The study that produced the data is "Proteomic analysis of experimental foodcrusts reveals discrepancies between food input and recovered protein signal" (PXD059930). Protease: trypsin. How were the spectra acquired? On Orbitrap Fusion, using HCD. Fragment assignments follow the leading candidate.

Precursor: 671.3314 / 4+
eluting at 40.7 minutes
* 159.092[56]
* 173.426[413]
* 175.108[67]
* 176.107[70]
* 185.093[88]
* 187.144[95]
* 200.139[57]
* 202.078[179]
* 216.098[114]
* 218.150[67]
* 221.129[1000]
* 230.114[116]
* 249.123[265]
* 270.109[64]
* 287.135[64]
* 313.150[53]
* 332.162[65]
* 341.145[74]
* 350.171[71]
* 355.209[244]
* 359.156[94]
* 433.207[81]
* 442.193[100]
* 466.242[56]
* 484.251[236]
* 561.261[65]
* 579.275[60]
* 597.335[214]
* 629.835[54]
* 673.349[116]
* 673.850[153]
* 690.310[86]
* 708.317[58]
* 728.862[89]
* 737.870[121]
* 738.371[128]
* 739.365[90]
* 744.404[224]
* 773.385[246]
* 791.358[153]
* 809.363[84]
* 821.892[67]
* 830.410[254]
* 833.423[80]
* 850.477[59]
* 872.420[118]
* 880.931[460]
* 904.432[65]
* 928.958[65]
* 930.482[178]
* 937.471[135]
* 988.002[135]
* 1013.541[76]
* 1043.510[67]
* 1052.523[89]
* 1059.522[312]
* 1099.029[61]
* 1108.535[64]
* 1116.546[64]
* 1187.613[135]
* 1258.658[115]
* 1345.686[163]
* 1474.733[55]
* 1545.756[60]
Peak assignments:
- 218.150: y2
- 355.209: y3
- 484.251: y4
- 597.335: y5
- 744.404: y6
- 930.482: y7
- 1059.522: y8
- 1187.613: y9
- 1258.658: y10
- 629.835: y10++
- 1345.686: y11
- 673.349: y11++
- 1474.733: y12
- 737.870: y12++
- 1545.756: y13
- 773.385: y13++
- 830.410: y14++
- 880.931: y15++
- 937.471: y16++
- 988.002: y17++
- 1052.523: y18++
- 1116.546: y19++
- 249.123: b2
- 350.171: b3
- 579.275: b5
- 708.317: b6
- 809.363: b7
- 200.139: y2-H2O
- 466.242: y4-H2O
- 728.862: y12-H2O++
- 821.892: y14-NH3++
- 872.420: y15-NH3++
- 928.958: y16-NH3++
- 332.162: b3-H2O
- 433.207: b4-H2O
- 561.261: b5-H2O
- 690.310: b6-H2O
- 791.358: b7-H2O
- 904.432: b8-H2O
- 221.129: a2
- 216.098: internal TN
- 230.114: internal TQ
- 287.135: internal TNA
- 341.145: internal TQE-H2O
- 359.156: internal TQE
- 159.092: imm(W)
- 673.850: y11++ isotope
- 738.371: y12++ isotope
Top candidate: TFTTQETITNAESAKEWFIEHAK 99%
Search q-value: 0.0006 | Source protein: Glucose-6-phosphate isomerase (LOC106587569, A0A1S3PV75) | Protein positions: 211-233 | Order taken from the database: T1-F2, A22-K23